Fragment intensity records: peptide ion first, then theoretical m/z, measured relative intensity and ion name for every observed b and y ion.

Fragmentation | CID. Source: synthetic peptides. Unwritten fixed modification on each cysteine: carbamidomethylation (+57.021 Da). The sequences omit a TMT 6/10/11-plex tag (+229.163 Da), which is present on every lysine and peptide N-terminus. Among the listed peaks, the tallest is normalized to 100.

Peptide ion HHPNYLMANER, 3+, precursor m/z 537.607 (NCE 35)
175.119 <7> y1
184.118 <1> b1^2
245.124 <1> y4^2
252.648 <4> b2^2
304.162 <4> y2
358.195 <20> b4^2
367.229 <11> b1
418.204 <8> y3
439.727 <30> b5^2
448.718 <4> y7^2
489.242 <21> y4
496.269 <24> b6^2
504.288 <100> b2
505.740 <38> y8^2
554.266 <86> y9^2
561.789 <5> b7^2
597.308 <5> b8^2
601.341 <2> b3
620.282 <35> y5
622.796 <3> y10^2
654.329 <4> b9^2
715.384 <1> b4
718.851 <15> b10^2
733.366 <20> y6
896.429 <15> y7
1010.472 <4> y8
1107.525 <2> y9

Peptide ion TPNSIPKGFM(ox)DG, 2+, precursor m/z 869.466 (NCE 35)
331.218 <25> b1
498.755 <1> y7^2
542.314 <6> b3
598.813 <13> y9^2
627.385 <7> b8^2
629.346 <14> b4
655.834 <1> y10^2
700.919 <22> b9^2
704.361 <18> y11^2
742.430 <83> b5
774.436 <11> b10^2
831.950 <100> b11^2
839.482 <6> b6
996.502 <82> y7
1109.586 <6> y8
1196.618 <6> y9
1253.762 <1> b8
1407.714 <40> y11

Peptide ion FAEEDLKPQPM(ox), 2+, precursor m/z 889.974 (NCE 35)
263.106 <7> y2
377.239 <7> b1
448.276 <3> b2
488.217 <17> y4
577.318 <10> b3
646.369 <27> b7^2
706.361 <7> b4
758.924 <100> b9^2
807.451 <7> b10^2
821.388 <50> b5
845.475 <10> y5
934.472 <7> b6
958.559 <23> y6
1073.586 <7> y7
1202.629 <3> y8
1291.730 <77> b7
1402.708 <3> y10
1516.841 <13> b9

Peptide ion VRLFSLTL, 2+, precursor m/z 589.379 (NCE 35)
233.150 <10> y2
329.239 <3> b1
346.234 <4> y3
373.250 <5> b4^2
416.766 <14> b5^2
425.263 <3> y7^2
433.266 <8> y4
473.308 <19> b6^2
485.340 <5> b2
523.832 <100> b7^2
580.334 <69> y5
745.492 <5> b4
832.524 <4> b5
849.519 <4> y7
945.608 <19> b6
1046.656 <5> b7

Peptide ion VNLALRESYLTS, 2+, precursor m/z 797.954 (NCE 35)
443.282 <10> b2
448.798 <10> b6^2
483.245 <1> y4
513.319 <11> b7^2
556.366 <30> b3
556.835 <6> b8^2
576.817 <1> y10^2
627.403 <23> b4
638.367 <39> b9^2
694.909 <88> b10^2
699.320 <3> y6
740.487 <18> b5
745.432 <100> b11^2
855.421 <6> y7
896.588 <5> b6
968.505 <8> y8
1025.630 <2> b7
1039.542 <11> y9
1112.662 <5> b8
1152.626 <10> y10
1275.726 <6> b9
1388.810 <5> b10

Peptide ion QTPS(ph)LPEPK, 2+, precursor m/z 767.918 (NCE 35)
350.216 <1> y4^2
358.229 <25> b1
376.276 <20> y1
459.276 <68> b2
473.328 <100> y2
490.257 <6> y6^2
556.329 <7> b3
589.307 <2> y8^2
602.371 <5> y3
699.424 <92> y4
723.328 <13> b4
812.508 <40> y5
836.412 <12> b5
933.464 <1> b6
979.506 <44> y6
1062.507 <28> b7
1076.559 <23> y7
1159.560 <3> b8
1177.607 <4> y8

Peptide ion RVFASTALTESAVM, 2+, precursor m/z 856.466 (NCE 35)
538.327 <6> b8^2
588.851 <12> b9^2
653.372 <44> b10^2
696.888 <69> b11^2
732.406 <100> b12^2
781.941 <62> b13^2
790.477 <6> b5
962.562 <6> b7
1075.646 <12> b8
1463.806 <6> b12

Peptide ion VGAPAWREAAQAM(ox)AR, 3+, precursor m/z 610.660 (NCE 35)
484.287 <33> b7^2
625.387 <33> b5
719.394 <100> b12^2
751.370 <67> y14^2
792.911 <33> b13^2

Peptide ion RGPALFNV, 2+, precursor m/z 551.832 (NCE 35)
232.129 <3> y2
306.195 <2> b4^2
362.737 <5> b5^2
379.198 <1> y3
386.271 <3> b1
436.271 <11> b6^2
443.293 <2> b2
492.282 <1> y4
493.293 <100> b7^2
611.383 <2> b4
660.372 <2> y6
717.393 <1> y7
724.467 <7> b5
871.535 <8> b6
985.578 <1> b7

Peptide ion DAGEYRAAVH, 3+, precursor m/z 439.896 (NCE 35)
156.077 <11> y1
345.197 <4> b1
358.696 <25> y6^2
397.219 <1> y4
461.235 <2> b6^2
473.256 <2> b3
487.246 <6> y9^2
532.272 <21> b8^2
581.806 <100> b9^2
602.298 <25> b4